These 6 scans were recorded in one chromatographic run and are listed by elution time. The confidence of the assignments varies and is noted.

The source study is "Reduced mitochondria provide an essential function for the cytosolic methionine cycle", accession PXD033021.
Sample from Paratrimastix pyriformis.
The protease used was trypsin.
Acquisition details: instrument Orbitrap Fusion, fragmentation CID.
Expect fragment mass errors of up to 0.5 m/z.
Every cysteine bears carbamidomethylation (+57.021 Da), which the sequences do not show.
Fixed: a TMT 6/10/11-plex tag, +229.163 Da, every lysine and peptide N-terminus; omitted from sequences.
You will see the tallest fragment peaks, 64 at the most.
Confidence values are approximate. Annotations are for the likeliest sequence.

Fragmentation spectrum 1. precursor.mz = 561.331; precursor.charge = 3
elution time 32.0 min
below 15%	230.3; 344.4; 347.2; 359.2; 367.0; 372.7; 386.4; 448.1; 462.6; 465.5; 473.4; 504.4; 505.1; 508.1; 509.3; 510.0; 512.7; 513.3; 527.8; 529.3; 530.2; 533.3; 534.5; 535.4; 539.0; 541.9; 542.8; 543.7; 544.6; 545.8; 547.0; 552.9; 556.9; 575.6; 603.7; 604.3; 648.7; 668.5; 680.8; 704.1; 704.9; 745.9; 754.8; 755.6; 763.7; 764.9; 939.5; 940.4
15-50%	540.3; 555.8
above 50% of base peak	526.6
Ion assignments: b1 at 386.4; y5 at 533.3; y5 isotope at 534.5; b6^2+ at 575.6; b8^2+ at 668.5; b9^2+ at 704.1; b10^2+ at 754.8
Leading candidate: RKPPPDGEATR (80%)

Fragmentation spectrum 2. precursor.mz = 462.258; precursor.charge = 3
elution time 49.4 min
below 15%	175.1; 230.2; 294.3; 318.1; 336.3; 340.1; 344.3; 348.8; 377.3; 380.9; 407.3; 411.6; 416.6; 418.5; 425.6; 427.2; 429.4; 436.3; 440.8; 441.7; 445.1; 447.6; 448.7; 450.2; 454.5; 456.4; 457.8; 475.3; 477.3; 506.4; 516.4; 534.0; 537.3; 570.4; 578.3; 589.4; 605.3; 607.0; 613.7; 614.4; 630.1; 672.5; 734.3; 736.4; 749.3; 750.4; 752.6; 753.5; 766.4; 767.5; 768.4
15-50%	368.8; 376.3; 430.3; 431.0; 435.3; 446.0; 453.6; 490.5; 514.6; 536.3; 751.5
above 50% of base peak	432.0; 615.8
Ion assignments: y1 at 376.3; y5^2+ at 427.2; prec-H2O^3+ at 456.4; y2 at 536.3; y2 isotope at 537.3; b3-H2O at 614.4
Leading candidate: RFVGCCK (80%)

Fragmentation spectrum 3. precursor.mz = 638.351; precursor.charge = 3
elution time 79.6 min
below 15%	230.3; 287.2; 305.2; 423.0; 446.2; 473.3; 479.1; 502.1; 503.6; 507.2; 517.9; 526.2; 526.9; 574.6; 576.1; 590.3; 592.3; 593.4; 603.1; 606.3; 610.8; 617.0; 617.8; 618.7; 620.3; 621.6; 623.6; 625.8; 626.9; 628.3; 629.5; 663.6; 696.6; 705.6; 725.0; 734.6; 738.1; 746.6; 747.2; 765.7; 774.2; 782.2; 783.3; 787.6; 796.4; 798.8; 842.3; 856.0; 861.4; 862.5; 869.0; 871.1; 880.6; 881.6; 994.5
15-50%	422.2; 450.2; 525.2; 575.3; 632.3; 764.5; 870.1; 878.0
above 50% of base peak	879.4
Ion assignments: y2-NH3 at 305.2; b2 at 446.2; b6^2+ at 517.9; b7^2+ at 575.3; b4 at 590.3; prec-H2O^3+ at 632.3; y11^2+ at 734.6; b10-H2O^2+ at 738.1; y6 at 764.5; b11^2+ at 796.4; b12^2+ at 870.1; y7 at 879.4
Leading candidate: SEGSSKDELTVFR (98%)
Elemental formula: C77[13C]8H139N19[15N]2O28
Monoisotopic mass: 1912.0308 Da
Share of listed intensity explained: 44%

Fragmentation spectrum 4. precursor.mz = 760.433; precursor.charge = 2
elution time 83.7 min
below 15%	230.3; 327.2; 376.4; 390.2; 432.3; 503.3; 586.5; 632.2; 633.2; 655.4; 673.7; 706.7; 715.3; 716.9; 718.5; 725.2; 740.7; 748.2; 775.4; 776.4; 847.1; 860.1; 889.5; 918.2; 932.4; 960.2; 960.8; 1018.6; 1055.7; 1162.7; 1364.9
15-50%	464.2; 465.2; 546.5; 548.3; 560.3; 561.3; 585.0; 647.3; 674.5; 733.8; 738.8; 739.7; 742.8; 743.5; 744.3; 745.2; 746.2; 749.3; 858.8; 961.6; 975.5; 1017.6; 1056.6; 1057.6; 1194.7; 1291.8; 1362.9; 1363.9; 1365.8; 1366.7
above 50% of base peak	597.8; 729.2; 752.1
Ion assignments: y1 at 376.4; b1 at 390.2; b2 at 503.3; y3 at 560.3; b3 at 632.2; y4 at 674.5; b4 at 745.2; y5 at 775.4; y7 at 1017.6; y7 isotope at 1018.6; b7 at 1057.6
Leading candidate: CIELTNPSK (90%)
Elemental formula: C60[13C]8H116N14[15N]2O20S
Monoisotopic mass: 1518.8482 Da
Share of listed intensity explained: 15%

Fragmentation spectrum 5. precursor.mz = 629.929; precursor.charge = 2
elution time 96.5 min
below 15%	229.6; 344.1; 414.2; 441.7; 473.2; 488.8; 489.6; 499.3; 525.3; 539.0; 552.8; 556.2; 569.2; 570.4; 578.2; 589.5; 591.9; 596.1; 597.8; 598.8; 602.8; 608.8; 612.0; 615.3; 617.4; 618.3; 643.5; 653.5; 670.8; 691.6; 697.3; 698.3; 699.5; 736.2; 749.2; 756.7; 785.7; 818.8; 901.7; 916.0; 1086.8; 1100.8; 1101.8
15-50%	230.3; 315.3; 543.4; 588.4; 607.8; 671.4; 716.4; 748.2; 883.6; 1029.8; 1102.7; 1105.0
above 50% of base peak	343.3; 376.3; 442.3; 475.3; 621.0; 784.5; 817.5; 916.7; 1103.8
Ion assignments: a1 at 315.3; b1 at 343.3; y1 at 376.3; a2 at 414.2; b2 at 442.3; y2 at 475.3; b3-H2O at 525.3; b3 at 543.4; y3 at 588.4; y3 isotope at 589.5; prec-H2O^2+ at 621.0; a4 at 643.5; b4 at 671.4; y4-NH3 at 699.5; y4 at 716.4; b5 at 784.5; y5 at 817.5; b6 at 883.6; y6 at 916.7
Leading candidate: LVTQIVK (95%)
Elemental formula: C53[13C]8H109N11[15N]2O14
Monoisotopic mass: 1257.8426 Da
Share of listed intensity explained: 62%

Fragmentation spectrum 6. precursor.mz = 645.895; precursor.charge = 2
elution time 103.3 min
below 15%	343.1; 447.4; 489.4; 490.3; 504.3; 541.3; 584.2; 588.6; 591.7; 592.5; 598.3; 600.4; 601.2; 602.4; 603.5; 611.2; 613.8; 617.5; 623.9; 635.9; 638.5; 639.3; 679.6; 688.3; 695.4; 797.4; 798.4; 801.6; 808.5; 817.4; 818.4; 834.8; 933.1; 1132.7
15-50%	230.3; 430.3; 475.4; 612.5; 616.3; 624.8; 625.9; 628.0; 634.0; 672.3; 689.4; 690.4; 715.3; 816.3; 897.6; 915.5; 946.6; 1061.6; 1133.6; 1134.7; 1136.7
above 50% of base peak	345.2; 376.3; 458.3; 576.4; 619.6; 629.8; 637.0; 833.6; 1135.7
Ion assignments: b1 at 345.2; y1 at 376.3; a2 at 430.3; b2 at 458.3; y2 at 475.4; y3 at 576.4; prec-H2O^2+ at 637.0; b4 at 715.3; y5 at 833.6; b6-H2O at 897.6; b6 at 915.5; y6 at 946.6
Leading candidate: DIWATVK (60%)